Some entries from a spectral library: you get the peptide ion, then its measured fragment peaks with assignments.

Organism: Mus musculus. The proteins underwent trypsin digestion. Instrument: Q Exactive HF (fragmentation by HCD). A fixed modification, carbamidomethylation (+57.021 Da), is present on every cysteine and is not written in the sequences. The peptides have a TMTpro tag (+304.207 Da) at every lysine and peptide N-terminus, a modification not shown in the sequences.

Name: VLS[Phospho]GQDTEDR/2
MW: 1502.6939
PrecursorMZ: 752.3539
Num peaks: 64
121.029 130
136.062 246
138.055 112
144.066 68
151.039 47
152.057 143
157.109 46 y1-H2O
158.092 138 y1-NH3
167.034 51
167.081 54
175.119 999 y1
186.076 78
197.045 76
199.071 48
204.087 76
212.721 82
212.727 68
230.170 208
231.098 55 internal TE
232.177 48
233.180 105
241.082 47
248.194 47
255.109 70
273.119 74 y2-NH3
290.087 149
290.146 443 y2
305.214 368 whole tag
312.049 54
322.241 46
323.225 136
330.060 47
376.288 272 a1
388.288 136
404.283 552 b1
419.188 49 y3
451.320 153
476.210 57
483.219 47
502.226 64 y4-H2O
517.367 133 b2
520.236 769 y4
586.388 93 b3-H3PO4
643.408 56 b4-H3PO4
688.432 53
703.366 527 parent-H3PO4 2+
712.371 142
820.344 113 y7
886.496 121 b6-H3PO4
889.366 79 y8-H3PO4
904.506 45
1002.449 148 y9-H3PO4
1076.494 48
1227.564 62
1228.572 86
1230.579 65
1232.594 77
1233.583 88
1244.587 90
1245.588 234
1248.599 207
1249.604 302
1250.606 406
1268.616 48
Chance of being right: 99%

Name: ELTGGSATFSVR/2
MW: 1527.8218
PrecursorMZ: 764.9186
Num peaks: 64
120.081 273 immonium F
136.062 147
136.076 122
152.057 113
158.092 162 y1-NH3
159.113 142
167.082 73
173.150 88
175.119 793 y1
179.170 82
185.092 90
187.108 110
230.170 539
232.177 110
233.180 204
248.194 91
257.161 77 y2-NH3
274.187 93 y2
305.214 579 whole tag
318.144 76
322.241 76
323.225 487
344.193 87 y3-NH3
356.156 87
361.219 95 y3
388.288 249
392.246 82
406.262 263 a1
434.257 954 b1
451.320 406
457.209 84
493.267 131
502.273 92
508.288 129 y4
547.341 253 b2
648.390 139 b3
705.411 95 b4
722.436 73
762.434 132 b5
819.454 226
824.424 81 y8
881.449 224 y9
902.491 95 b7-H2O
982.496 303 y10
1003.539 118 b8-H2O
1051.558 92
1095.580 520 y11
1224.616 77
1297.656 78
1299.660 91
1323.665 88
1324.667 152
1327.672 79
1329.688 114
1349.679 78
1350.673 337
1353.678 203
1355.686 212
1356.690 214
1367.693 545
1368.693 999
1371.704 459
1372.708 578
1373.712 640
Chance of being right: 99%